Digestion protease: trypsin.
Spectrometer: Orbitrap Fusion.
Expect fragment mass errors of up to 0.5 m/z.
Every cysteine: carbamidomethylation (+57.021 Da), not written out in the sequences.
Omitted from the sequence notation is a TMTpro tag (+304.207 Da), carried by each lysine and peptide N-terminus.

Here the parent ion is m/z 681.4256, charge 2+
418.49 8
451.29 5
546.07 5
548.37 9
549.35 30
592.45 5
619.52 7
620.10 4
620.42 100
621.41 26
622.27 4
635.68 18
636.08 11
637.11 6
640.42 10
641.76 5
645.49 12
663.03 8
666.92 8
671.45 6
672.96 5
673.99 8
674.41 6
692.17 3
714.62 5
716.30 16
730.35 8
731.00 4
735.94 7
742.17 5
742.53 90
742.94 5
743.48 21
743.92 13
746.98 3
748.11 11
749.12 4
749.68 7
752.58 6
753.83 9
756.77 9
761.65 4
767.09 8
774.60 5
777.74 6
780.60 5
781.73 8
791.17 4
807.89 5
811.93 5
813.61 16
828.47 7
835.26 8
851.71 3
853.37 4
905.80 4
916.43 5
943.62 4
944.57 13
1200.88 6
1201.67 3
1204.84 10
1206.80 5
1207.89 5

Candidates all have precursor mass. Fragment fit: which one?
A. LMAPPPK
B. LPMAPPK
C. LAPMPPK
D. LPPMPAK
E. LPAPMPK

Choice A, LMAPPPK. Count of matched b and y ions: 9 for A, 6 for B, 5 for C, 5 for D and 4 for E.

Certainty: 0.99
Annotation: 451.29 = y1, 548.37 = y2, 549.35 = b2, 592.45 = a3, 620.42 = b3, 621.41 = b3 M+1, 645.49 = y3, 742.53 = y4, 813.61 = y5, 944.57 = y6